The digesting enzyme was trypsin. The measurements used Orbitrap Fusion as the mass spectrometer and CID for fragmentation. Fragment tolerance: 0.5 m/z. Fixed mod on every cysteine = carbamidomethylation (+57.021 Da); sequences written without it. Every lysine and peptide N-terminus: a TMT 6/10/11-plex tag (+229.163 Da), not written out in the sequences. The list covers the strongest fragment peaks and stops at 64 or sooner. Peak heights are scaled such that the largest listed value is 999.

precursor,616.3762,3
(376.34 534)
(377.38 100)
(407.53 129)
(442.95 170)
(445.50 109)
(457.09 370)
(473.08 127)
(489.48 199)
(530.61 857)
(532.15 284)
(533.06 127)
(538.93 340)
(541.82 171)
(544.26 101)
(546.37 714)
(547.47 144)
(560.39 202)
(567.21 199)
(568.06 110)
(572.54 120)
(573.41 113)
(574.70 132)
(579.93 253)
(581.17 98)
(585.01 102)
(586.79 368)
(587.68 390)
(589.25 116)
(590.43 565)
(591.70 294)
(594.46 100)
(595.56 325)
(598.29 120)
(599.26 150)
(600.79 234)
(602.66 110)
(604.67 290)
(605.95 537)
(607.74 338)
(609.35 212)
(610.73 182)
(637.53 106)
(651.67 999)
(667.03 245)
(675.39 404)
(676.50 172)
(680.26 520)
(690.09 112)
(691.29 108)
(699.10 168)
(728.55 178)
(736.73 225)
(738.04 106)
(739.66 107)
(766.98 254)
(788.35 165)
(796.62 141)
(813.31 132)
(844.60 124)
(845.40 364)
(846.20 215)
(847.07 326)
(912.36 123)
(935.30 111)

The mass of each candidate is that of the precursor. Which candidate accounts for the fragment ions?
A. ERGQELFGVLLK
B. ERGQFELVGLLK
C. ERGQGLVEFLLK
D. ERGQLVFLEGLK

The answer is D.

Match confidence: almost certain, 99%
Matched peaks: y1 at 376.34 | y2 at 489.48 | y3 at 546.37 | y4 at 675.39 | y5 at 788.35 | y8 2+ at 574.70 | y10 2+ at 667.03 | b6 2+ at 457.09 | b7 2+ at 530.61 | b8 2+ at 586.79 | b9 2+ at 651.67 | b10 2+ at 680.26 | a3 at 544.26 | y1 isotope at 377.38 | y3 isotope at 547.47 | y4 isotope at 676.50